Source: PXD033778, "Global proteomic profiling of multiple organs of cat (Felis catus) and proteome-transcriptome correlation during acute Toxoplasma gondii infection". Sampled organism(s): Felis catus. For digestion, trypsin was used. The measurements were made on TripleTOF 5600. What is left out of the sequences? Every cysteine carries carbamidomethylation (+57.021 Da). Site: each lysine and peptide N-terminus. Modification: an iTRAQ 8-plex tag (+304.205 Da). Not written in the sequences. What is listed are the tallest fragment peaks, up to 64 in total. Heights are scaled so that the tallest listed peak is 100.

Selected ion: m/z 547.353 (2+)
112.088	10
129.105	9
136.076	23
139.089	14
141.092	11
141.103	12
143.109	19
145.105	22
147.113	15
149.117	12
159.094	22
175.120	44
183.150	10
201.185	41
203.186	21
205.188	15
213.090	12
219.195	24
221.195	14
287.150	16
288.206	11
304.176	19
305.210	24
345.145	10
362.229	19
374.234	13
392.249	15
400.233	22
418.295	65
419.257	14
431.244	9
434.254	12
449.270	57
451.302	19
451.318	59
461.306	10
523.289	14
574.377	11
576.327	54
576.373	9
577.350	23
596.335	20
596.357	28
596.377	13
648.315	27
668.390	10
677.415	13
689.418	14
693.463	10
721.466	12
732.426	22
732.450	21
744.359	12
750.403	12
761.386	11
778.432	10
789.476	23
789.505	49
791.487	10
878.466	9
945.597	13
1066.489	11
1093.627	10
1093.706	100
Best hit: LVGFVVR 90%
Modified residues: only the fixed ones | Calculated mass: 1092.6962 Da | Bonds covered: 5 of 6 | Residues whose order the peaks leave open: none
What each peak is: 1093.706 [prec]; 418.295 [b1]; 175.120 [y1]; 577.350 [y5]; 721.466 [b4]; 574.377 [b3]; 112.088 [imm. R-NH3]; 693.463 [a4]